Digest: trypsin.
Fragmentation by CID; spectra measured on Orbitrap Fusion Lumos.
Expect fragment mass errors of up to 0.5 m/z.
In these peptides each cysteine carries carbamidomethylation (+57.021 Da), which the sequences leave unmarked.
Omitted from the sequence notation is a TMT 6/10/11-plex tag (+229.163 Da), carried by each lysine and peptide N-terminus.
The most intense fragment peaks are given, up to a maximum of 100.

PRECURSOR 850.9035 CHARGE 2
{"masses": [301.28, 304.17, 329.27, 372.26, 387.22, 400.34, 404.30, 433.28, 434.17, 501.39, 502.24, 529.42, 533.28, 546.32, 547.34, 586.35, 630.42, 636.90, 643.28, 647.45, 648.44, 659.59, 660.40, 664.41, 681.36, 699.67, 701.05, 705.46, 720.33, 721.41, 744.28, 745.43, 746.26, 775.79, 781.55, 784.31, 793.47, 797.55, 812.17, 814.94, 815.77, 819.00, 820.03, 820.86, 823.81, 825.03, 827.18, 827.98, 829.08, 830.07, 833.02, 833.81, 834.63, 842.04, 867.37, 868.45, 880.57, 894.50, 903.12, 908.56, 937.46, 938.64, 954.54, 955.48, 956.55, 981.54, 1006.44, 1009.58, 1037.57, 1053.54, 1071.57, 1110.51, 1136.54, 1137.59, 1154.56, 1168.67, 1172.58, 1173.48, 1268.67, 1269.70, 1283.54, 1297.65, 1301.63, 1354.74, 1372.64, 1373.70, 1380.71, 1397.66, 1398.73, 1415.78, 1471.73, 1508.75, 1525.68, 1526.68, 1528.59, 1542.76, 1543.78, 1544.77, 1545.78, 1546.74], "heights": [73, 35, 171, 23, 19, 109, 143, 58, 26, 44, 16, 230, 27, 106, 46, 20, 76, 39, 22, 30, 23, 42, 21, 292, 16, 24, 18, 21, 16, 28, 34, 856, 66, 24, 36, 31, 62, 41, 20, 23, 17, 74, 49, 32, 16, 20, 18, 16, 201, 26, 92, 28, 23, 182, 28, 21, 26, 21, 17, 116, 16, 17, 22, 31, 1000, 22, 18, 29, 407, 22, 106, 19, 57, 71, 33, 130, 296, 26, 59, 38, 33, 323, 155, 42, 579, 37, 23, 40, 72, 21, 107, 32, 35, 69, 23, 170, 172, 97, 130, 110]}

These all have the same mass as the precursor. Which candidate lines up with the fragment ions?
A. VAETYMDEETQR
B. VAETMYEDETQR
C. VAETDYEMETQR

It is C, VAETDYEMETQR. Compare the matched b and y ions: 17 for A, 17 for B and 21 for C.

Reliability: 99%
Peak annotations:
956.55 y7
745.43 b5
1372.64 y11
1037.57 b7
1297.65 b9
1172.58 y9
664.41 y5
529.42 b3
842.04 prec-H2O^2
329.27 b1
1301.63 y10
404.30 y3
1168.67 b8
908.56 b6
400.34 b2
1071.57 y8
630.42 b4
301.28 a1
1398.73 b10
1526.68 b11
746.26 b5 13C
793.47 y6
501.39 a3
1354.74 y11-H2O
1373.70 y11 13C
1283.54 y10-H2O
1154.56 y9-H2O
1508.75 b11-H2O
647.45 y5-NH3
1009.58 a7
533.28 y4
1173.48 y9 13C
880.57 a6
1380.71 b10-H2O
1053.54 y8-H2O